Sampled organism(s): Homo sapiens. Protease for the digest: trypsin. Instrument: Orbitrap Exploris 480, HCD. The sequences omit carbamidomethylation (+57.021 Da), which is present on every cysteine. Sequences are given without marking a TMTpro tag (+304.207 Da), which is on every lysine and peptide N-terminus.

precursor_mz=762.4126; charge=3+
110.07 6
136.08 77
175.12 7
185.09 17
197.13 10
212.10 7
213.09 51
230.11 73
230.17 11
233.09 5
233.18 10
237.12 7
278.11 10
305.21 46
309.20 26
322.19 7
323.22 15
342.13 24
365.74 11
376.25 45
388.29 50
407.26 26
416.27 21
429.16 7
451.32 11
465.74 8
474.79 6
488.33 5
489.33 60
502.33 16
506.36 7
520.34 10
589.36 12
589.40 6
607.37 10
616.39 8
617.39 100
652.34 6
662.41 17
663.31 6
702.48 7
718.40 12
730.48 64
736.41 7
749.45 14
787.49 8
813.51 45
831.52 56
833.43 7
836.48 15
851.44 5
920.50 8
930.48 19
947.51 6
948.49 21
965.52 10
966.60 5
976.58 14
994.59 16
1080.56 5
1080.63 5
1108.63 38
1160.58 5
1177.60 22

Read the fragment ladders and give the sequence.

Charge 3+ and m/z 762.4126 put the neutral mass of the precursor at 2284.216 Da.

In the y series, reading runs from the C-terminus and begins at water plus a proton (19.018):
y2 230.11: +211.09 = a gap that may be N + P (this step gives no order)
y3 662.41: +432.30 = K(+304.21)
y4 749.45: +87.04 = S
y5 836.48: +87.03 = S
y6 965.52: +129.04 = E
y8 1177.60: +212.08 = a gap that may be D + P (this step gives no order)
Between the last y ion and the whole peptide (MH+): 1107.62 = an unassigned stretch

Here is the b series, read from the N-terminus and starting from a proton (1.007):
b1 376.25: +375.24 = A with the terminal +304.21
b2 489.33: +113.08 = L/I
b3 617.39: +128.06 = Q
b4 730.48: +113.09 = L/I
b5 831.52: +101.04 = T
b6 994.59: +163.07 = Y
b7 1108.63: +114.04 = N

That gives ALQLTYN<gap 212.08>ESSK<gap 211.09>; these steps do not settle the rest. I and L are not distinguished.

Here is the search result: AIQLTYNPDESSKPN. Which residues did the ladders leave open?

PD accounts for the 212.08 gap (calc. 212.080).
PN accounts for the 211.09 gap (calc. 211.096).
The peptide's calculated mass is 2284.220 Da.

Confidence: 0.99
Peaks accounted for:
- immonium Y, 136.08
- y2-H2O, 212.10
- y2-NH3, 213.09
- y2, 230.11
- int. YN, 278.11
- whole tag, 305.21
- int. PDE, 342.13
- b1, 376.25
- int. PDES, 429.16
- b2, 489.33
- int. SK-H2O, 502.33
- int. SK, 520.34
- int. SSK-H2O, 589.36
- a3, 589.40
- int. SSK, 607.37
- b3, 617.39
- y3, 662.41
- a4, 702.48
- b4, 730.48
- int. ESSK, 736.41
- y4, 749.45
- b5-H2O, 813.51
- b5, 831.52
- y5, 836.48
- y6-H2O, 947.51
- y6-NH3, 948.49
- y6, 965.52
- a6, 966.60
- b6-H2O, 976.58
- b6, 994.59
- b7, 1108.63
- y8-NH3, 1160.58
- y8, 1177.60